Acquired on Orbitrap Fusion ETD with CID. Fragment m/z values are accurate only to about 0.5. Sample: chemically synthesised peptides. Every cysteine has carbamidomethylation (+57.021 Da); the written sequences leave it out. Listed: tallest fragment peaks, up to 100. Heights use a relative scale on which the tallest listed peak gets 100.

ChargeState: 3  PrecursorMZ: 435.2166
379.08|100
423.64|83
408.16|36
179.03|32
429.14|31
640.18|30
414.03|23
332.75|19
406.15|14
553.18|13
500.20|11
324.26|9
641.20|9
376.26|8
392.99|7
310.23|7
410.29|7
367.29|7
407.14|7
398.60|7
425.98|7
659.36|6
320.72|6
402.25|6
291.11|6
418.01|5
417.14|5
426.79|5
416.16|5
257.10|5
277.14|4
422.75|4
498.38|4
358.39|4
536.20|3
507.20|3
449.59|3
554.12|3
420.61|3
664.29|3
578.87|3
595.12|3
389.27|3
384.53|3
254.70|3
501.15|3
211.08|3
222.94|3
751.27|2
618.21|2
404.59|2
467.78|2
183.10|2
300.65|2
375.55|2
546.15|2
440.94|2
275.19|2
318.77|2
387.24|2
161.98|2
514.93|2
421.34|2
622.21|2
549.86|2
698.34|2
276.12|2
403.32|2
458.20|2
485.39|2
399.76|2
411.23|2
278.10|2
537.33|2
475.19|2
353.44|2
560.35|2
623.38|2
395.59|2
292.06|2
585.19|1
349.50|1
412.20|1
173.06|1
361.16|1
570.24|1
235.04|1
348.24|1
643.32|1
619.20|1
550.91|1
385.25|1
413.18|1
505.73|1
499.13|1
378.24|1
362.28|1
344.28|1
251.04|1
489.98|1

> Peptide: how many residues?
11 residues in total.

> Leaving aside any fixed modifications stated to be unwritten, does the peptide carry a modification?
Yes, namely oxidation on M1.

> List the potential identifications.
M[Oxidation]KIFQSFDSGK, 0.99

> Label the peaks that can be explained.
291.11 [y3], 332.75 [b5++], 389.27 [b3], 406.15 [y4], 429.14 [precursor-H2O+++], 553.18 [y5], 554.12 [y5 iso1], 640.18 [y6], 641.20 [y6 iso1], 664.29 [b5]

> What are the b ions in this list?
b3 and b5.

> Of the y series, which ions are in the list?
y3, y4, y5 and y6.